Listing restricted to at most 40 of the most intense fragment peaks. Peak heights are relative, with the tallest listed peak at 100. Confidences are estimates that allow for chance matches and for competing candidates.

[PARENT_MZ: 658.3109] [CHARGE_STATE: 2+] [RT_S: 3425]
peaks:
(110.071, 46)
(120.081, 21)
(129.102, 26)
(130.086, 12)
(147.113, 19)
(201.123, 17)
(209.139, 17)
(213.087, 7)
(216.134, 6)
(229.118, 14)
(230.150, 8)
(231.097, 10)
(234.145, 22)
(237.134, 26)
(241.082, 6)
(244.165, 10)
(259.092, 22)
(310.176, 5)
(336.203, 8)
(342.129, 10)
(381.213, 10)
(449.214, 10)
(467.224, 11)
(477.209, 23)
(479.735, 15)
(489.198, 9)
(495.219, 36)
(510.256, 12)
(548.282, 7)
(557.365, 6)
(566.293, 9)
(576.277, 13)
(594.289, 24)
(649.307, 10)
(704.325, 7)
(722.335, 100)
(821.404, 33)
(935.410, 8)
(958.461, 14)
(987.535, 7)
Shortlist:
1. EEVHVPDEFSK (high)
Modifications: none
Monoisotopic mass: 1314.6092 Da
Intensity explained: 94%
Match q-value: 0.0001
Protein match: Reticulon (RTN4, F1N405)
Location: 938-948
Species: Bos taurus
Measured neutral mass: 1314.607 Da
Fragment annotation: 110.07 -> H immonium, 120.08 -> F immonium, 129.10 -> y1-18, 130.09 -> y1-17, 147.11 -> y1, 201.12 -> int(EV-28), 209.14 -> int(VH-28), 213.09 -> int(PD), 216.13 -> y2-18, 229.12 -> int(EV), 231.10 -> a2, 234.15 -> y2, 237.13 -> int(VH), 241.08 -> b2-18, 259.09 -> b2, 336.20 -> int(VHV), 342.13 -> int(PDE), 381.21 -> y3, 449.21 -> int(HVPD), 467.22 -> a4, 477.21 -> b4-18, 479.74 -> y8(2+), 489.20 -> int(PDEF), 495.22 -> b4, 510.26 -> y4, 566.29 -> a5, 576.28 -> b5-18, 594.29 -> b5, 649.31 -> precursor-18(2+), 704.33 -> y6-18, 722.34 -> y6, 821.40 -> y7, 935.41 -> b8, 958.46 -> y8

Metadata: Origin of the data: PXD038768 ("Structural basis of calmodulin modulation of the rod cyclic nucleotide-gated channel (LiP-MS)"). The analysed material came from Bos taurus. Conditions of this sample: material: rod outer segment membranes. enzyme=trypsin. Note that the data were acquired on Orbitrap Exploris 480 with HCD fragmentation.